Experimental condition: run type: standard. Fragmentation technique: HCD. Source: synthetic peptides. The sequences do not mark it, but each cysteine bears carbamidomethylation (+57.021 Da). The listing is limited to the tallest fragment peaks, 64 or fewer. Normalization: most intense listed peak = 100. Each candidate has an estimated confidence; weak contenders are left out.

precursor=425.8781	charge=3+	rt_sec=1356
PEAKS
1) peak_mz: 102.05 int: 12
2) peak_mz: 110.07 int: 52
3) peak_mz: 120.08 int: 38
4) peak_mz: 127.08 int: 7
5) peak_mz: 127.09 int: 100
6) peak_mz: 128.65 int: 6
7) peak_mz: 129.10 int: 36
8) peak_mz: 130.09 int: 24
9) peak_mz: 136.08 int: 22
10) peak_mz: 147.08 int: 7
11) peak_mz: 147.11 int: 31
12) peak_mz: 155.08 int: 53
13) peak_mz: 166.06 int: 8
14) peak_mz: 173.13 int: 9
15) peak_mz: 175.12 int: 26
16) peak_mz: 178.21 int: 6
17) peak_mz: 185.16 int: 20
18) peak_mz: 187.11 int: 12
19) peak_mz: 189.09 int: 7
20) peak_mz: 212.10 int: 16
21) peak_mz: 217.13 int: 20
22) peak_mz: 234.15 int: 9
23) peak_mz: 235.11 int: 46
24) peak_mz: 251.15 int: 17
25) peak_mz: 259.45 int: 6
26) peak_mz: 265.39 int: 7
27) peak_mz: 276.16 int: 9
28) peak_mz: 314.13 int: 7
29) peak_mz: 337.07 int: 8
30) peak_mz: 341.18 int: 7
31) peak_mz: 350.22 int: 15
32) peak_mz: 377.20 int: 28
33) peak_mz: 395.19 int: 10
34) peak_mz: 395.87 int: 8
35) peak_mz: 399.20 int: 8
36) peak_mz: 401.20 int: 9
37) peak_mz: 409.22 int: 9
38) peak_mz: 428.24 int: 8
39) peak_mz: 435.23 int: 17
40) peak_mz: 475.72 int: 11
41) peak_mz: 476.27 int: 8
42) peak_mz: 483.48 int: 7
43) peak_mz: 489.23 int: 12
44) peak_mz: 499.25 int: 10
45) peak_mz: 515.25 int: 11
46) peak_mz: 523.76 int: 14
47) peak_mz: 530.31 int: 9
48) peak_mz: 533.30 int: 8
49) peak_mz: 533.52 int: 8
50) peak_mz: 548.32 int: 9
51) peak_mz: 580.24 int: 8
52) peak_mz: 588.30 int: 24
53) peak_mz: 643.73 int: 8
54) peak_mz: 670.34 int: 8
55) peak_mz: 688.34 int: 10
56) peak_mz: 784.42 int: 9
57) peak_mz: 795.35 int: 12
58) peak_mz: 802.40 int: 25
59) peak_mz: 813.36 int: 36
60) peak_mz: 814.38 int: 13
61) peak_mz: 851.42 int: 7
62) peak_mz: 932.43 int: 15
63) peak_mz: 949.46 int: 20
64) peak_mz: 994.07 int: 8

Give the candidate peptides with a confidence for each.
GPGPFNETVTEK
Conf.: high, 99%

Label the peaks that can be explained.
m/z 102.05: immonium E
m/z 120.08: immonium F
m/z 127.09: a2
m/z 129.10: y1-18
m/z 130.09: y1-17
m/z 147.11: y1
m/z 155.08: b2
m/z 212.10: b3
m/z 276.16: y2
m/z 377.20: y3
m/z 399.20: internal-PGPF
m/z 475.72: y8-17^2
m/z 476.27: y4
m/z 523.76: y9-18^2
m/z 688.34: y6-18
m/z 802.40: y7-18
m/z 949.46: y8-18

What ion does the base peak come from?
The identity of the m/z 127.09 peak is a2: the first 2 residues (GP), charge 1+, minus CO.